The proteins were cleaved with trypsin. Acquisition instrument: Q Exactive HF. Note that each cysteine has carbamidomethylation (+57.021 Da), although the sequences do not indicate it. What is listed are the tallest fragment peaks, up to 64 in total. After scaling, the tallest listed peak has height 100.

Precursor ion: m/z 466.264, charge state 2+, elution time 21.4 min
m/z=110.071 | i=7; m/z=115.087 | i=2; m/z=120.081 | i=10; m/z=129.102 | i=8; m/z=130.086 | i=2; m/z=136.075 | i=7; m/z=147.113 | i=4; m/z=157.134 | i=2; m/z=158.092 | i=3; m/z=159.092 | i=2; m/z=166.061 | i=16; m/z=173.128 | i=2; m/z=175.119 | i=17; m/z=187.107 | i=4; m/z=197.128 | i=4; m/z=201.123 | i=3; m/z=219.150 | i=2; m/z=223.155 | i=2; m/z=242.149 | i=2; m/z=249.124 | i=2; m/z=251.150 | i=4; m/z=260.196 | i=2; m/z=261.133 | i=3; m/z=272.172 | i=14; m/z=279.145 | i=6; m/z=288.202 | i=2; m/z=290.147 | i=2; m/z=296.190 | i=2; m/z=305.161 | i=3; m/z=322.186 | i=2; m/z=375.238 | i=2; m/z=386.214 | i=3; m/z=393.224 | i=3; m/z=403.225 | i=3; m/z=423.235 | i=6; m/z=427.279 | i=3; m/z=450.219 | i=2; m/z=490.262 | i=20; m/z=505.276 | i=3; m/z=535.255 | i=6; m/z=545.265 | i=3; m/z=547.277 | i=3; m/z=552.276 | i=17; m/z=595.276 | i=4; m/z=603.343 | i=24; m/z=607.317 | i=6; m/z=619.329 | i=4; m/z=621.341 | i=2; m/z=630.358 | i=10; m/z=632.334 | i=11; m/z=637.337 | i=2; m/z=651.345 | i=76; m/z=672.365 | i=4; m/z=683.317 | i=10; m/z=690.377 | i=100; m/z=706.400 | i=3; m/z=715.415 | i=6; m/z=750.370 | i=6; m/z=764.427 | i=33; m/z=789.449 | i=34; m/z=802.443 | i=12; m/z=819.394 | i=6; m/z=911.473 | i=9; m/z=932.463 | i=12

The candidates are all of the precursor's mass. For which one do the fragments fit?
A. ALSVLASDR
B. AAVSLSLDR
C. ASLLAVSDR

Option B.

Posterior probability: 99%
Fragment matches: 690.38 y6, 789.45 y7, 603.34 y5, 490.26 y4, 175.12 y1, 672.37 y6-H2O, 403.23 y3, 158.09 y1-NH3, 115.09 a2, 290.15 y2, 242.15 b3